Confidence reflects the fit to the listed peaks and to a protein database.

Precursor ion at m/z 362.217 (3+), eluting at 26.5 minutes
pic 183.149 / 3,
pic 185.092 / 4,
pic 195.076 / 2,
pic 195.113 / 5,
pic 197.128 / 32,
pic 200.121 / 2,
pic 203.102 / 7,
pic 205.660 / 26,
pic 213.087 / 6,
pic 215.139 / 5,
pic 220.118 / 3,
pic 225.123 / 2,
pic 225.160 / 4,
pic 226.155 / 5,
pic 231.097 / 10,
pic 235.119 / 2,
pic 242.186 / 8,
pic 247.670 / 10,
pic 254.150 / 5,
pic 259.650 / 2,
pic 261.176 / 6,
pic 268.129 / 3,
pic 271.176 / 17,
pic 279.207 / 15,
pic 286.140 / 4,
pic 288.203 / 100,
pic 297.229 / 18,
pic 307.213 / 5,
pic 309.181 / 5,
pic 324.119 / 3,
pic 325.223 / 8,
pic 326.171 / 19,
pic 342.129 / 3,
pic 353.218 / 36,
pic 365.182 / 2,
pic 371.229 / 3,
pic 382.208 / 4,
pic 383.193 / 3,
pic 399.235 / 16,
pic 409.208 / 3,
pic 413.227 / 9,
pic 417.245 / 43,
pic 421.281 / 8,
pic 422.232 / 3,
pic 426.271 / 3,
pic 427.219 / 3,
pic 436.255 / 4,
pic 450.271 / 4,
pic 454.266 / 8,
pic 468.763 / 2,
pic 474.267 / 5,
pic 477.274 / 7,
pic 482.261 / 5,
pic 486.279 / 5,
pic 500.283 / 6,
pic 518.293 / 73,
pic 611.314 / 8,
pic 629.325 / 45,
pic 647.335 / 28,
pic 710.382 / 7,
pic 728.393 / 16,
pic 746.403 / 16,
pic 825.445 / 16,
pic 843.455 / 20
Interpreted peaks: 197.13 internal-PV; 200.12 y3-H2O++; 203.10 internal-ET-CO; 213.09 internal-ET-H2O; 225.16 b2-NH3; 226.16 internal-KP; 231.10 internal-ET; 242.19 b2; 259.65 y4++; 271.18 y2-NH3; 288.20 y2; 325.22 internal-KPV; 326.17 internal-PVE; 399.24 y3-H2O; 413.23 y7-H2O++; 417.25 y3; 421.28 b4-NH3; 422.23 y7++; 427.22 internal-PVET; 454.27 internal-KPVE; 477.27 y8-H2O++; 486.28 y8++; 500.28 y4-H2O; 518.29 y4; 629.33 y5-H2O; 647.34 y5; 728.39 y6-H2O; 746.40 y6; 825.45 y7-H2O; 843.46 y7
Interpretation: LKPVETELR
Confidence: near certain
Theoretical neutral mass: 1083.6288 Da
Matched intensity: 71%
Backbone bonds with an ion: 7 of 8
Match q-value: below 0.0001
Protein match: GOLD domain-containing protein (CTHT_0051870, G0SDI1)
Protein positions: 145-153
Precursor neutral mass: 1083.629 Da

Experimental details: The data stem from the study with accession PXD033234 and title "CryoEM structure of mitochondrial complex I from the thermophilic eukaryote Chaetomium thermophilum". Biological source: Thermochaetoides thermophila. Sample conditions: material: purified mitochondrial complex I. Protease for the digest: trypsin. Fragmentation by HCD; spectra measured on Orbitrap Fusion Lumos.